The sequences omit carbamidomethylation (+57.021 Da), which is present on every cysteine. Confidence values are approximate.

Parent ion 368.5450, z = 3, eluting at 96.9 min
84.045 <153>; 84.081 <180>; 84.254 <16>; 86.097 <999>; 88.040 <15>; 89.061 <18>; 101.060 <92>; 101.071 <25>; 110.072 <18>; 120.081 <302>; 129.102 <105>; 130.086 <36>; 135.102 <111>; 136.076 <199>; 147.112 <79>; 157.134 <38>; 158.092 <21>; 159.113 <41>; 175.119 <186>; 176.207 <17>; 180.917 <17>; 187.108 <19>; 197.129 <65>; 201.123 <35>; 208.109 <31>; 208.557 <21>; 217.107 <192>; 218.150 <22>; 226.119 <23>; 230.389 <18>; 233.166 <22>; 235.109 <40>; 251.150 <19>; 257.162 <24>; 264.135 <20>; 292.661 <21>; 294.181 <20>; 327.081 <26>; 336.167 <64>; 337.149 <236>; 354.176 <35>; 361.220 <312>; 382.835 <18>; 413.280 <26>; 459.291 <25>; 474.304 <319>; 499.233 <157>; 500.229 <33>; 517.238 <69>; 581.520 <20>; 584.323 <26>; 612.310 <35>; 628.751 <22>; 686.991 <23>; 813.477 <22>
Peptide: QPQYIISVR (near certain, 99%)
Monoisotopic mass: 1102.6135 Da
Precursor error: -0.3 ppm
Bond coverage: 6 of 8
Residues whose order the peaks leave open: Q1-P2, S7-V8
Fragment matches:
84.045 <153> (immonium Q-17); 84.081 <180> (?); 84.254 <16> (?); 86.097 <999> (immonium L/I); 88.040 <15> (?); 89.061 <18> (?); 101.060 <92> (?); 101.071 <25> (a1); 110.072 <18> (?); 120.081 <302> (?); 129.102 <105> (?); 130.086 <36> (?); 135.102 <111> (?); 136.076 <199> (immonium Y); 147.112 <79> (?); 157.134 <38> (?); 158.092 <21> (y1-17); 159.113 <41> (int. SV-28); 175.119 <186> (y1); 176.207 <17> (?); 180.917 <17> (?); 187.108 <19> (int. SV); 197.129 <65> (?); 201.123 <35> (int. IS); 208.109 <31> (b2-18); 208.557 <21> (?); 217.107 <192> (?); 218.150 <22> (?); 226.119 <23> (b2); 230.389 <18> (?); 233.166 <22> (?); 235.109 <40> (?); 251.150 <19> (?); 257.162 <24> (y2-17); 264.135 <20> (?); 292.661 <21> (?); 294.181 <20> (?); 327.081 <26> (?); 336.167 <64> (b3-18); 337.149 <236> (b3-17); 354.176 <35> (b3); 361.220 <312> (y3); 382.835 <18> (?); 413.280 <26> (?); 459.291 <25> (?); 474.304 <319> (y4); 499.233 <157> (b4-18); 500.229 <33> (?); 517.238 <69> (b4); 581.520 <20> (?); 584.323 <26> (?); 612.310 <35> (b5-18); 628.751 <22> (?); 686.991 <23> (?); 813.477 <22> (?)

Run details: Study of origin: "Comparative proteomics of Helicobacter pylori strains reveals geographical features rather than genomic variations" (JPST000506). Conditions of this sample: organism: Helicobacter pylori. Protease for the digest: trypsin.